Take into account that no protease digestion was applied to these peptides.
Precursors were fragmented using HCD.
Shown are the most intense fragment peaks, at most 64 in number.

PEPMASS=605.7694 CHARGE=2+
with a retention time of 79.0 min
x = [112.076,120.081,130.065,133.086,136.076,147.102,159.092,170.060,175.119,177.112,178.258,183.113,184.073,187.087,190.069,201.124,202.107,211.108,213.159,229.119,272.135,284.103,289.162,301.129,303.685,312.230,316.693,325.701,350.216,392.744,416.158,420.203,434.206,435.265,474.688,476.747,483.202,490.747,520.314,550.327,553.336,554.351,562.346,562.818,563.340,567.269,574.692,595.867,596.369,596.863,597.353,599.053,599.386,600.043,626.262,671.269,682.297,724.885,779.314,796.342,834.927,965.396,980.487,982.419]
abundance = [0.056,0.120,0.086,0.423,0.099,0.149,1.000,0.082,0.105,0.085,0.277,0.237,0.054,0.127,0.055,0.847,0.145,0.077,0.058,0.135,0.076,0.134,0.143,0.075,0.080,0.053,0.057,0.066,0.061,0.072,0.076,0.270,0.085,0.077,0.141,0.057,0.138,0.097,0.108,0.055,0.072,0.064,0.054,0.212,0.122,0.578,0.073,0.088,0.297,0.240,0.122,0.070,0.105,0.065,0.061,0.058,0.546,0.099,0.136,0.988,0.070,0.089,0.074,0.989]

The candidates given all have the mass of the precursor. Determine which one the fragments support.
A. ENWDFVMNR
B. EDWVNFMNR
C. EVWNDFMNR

C. A count of matched b and y ions gives 3 for A, 4 for B and 8 for C.

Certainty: very strong, 99%
Ions assigned:
immonium F	120.081
immonium W	159.092
y1	175.119
a2	201.124
b2-H2O	211.108
b2	229.119
y2-NH3	272.135
y2	289.162
int. WN	301.129
int. WND	416.158
y3	420.203
y7-NH3++	483.202
y4	567.269
b5-H2O	626.262
y5	682.297
y6-NH3	779.314
y6	796.342
y7-NH3	965.396
y7	982.419